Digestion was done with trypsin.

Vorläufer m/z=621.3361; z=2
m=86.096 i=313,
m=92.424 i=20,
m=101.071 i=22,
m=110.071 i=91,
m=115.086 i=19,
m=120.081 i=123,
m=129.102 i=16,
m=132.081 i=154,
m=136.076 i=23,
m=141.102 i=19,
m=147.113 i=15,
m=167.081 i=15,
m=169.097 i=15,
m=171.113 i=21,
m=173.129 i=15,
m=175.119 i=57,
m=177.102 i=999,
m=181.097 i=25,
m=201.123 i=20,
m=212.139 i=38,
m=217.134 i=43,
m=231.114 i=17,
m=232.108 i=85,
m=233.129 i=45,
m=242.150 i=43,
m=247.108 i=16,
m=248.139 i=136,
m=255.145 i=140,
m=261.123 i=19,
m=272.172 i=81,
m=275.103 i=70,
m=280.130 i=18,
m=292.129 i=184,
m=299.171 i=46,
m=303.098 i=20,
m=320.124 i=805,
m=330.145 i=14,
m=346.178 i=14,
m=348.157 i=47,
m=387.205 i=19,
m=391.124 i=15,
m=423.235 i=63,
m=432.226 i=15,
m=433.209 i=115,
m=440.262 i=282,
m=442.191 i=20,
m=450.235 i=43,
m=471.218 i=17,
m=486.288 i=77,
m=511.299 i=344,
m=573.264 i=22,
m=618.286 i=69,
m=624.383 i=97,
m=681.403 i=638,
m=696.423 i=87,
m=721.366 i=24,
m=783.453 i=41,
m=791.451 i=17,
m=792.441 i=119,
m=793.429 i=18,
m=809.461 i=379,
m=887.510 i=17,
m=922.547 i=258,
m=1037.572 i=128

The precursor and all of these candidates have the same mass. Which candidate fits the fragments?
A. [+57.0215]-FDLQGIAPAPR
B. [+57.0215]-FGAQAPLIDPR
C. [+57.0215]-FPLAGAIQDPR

(A)
The b and y ions that match come to 12 for A, 4 for B and 4 for C.

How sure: fairly high
Identified fragments: imm. L/I at 86.096; imm. Q at 101.071; imm. F at 120.081; int(AP-CO) at 141.102; int(AP) at 169.097; int(GI) at 171.113; y_1 at 175.119; a_1 at 177.102; int(LQ) at 242.150; y_2-NH3 at 255.145; y_2 at 272.172; a_2 at 292.129; int(LQG) at 299.171; b_2 at 320.124; y_4-NH3 at 423.235; b_3 at 433.209; y_4 at 440.262; y_5 at 511.299; b_5 at 618.286; y_6 at 624.383; y_7 at 681.403; y_8-NH3 at 792.441; y_8 at 809.461; y_9 at 922.547; y_10 at 1037.572